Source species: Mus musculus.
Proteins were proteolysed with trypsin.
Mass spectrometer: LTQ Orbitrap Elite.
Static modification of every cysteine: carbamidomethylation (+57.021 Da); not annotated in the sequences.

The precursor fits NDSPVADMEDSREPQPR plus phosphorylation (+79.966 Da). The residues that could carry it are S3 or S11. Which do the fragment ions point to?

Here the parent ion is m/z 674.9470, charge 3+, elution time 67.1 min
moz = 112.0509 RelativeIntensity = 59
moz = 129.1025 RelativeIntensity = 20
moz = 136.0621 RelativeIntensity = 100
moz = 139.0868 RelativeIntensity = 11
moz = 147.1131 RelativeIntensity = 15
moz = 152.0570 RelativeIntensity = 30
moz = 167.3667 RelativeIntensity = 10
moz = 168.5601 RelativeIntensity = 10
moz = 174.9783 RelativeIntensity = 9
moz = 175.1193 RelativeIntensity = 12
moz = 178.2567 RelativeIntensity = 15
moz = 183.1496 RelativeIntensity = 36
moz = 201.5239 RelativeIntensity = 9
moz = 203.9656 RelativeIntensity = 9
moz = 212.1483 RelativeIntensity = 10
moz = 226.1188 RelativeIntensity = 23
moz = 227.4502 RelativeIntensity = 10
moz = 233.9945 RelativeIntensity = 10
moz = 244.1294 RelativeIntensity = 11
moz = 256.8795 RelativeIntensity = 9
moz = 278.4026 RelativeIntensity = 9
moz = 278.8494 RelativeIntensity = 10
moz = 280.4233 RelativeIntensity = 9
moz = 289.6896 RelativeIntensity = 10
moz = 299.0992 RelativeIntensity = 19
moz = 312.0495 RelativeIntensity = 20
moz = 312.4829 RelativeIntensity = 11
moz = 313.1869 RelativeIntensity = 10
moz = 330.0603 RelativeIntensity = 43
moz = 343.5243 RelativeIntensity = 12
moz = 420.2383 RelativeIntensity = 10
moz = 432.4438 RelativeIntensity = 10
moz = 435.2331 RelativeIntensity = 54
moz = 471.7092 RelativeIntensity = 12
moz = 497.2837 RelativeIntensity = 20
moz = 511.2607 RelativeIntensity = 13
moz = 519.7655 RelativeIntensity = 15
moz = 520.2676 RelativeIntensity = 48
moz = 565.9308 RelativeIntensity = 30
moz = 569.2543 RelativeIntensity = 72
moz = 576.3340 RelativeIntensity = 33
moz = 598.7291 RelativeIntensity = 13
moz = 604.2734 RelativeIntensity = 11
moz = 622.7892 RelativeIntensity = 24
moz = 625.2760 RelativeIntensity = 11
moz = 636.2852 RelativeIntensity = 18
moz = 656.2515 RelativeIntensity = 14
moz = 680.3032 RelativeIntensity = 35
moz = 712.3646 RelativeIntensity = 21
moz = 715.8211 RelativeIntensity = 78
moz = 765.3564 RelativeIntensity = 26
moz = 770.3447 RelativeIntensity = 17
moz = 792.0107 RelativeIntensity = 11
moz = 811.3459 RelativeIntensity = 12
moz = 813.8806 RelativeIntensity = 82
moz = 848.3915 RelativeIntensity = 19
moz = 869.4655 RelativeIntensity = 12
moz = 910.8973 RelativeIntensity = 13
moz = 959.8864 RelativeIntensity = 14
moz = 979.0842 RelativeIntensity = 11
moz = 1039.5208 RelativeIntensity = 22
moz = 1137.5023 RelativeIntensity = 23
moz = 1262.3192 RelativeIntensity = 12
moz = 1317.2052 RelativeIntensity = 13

y7++ at 435.2331, y12++ at 715.8211 and y14++ at 813.8806 will fit S3 but will not fit S11. Result: site S3, NDS(+79.97)PVADMEDSREPQPR.

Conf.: almost certain, 99%
Assigned peaks: 175.1193 = y1; 497.2837 = y4; 869.4655 = y7; 435.2331 = y7++; 622.7892 = y10++; 680.3032 = y11++; 715.8211 = y12++; 765.3564 = y13++; 813.8806 = y14++; 848.3915 = y15-H3PO4++; 299.0992 = b3-H3PO4; 511.2607 = int. REPQ